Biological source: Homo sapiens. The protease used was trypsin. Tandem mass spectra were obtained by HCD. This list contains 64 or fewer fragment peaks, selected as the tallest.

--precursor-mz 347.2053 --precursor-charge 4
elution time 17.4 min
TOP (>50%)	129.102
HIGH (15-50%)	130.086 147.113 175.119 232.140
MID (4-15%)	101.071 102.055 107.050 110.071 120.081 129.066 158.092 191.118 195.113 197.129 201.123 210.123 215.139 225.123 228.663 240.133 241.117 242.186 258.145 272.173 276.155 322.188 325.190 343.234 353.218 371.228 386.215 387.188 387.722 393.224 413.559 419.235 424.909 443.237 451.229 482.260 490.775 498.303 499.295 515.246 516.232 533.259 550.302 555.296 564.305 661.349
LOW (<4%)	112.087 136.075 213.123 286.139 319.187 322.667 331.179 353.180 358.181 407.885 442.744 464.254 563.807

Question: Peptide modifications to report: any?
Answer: Modifications to report: none.

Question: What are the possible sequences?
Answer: LKELQLKQEEK
Est. probability: 99%

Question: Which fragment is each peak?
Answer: 101.071 = imm(Q); 102.055 = imm(E); 129.102 = y1-H2O; 130.086 = y1-NH3; 147.113 = y1; 242.186 = b2; 258.145 = y2-H2O; 276.155 = y2; 322.667 = y5-NH3²⁺; 331.179 = y5²⁺; 343.234 = a3; 353.218 = b3-H2O; 371.228 = b3; 387.188 = y3-H2O; 387.722 = y6²⁺; 424.909 = y10³⁺; 442.744 = y7-H2O²⁺; 443.237 = y7-NH3²⁺; 498.303 = internal QLKQ; 515.246 = y4-H2O; 516.232 = y4-NH3; 533.259 = y4; 563.807 = y9-H2O²⁺; 564.305 = y9-NH3²⁺; 661.349 = y5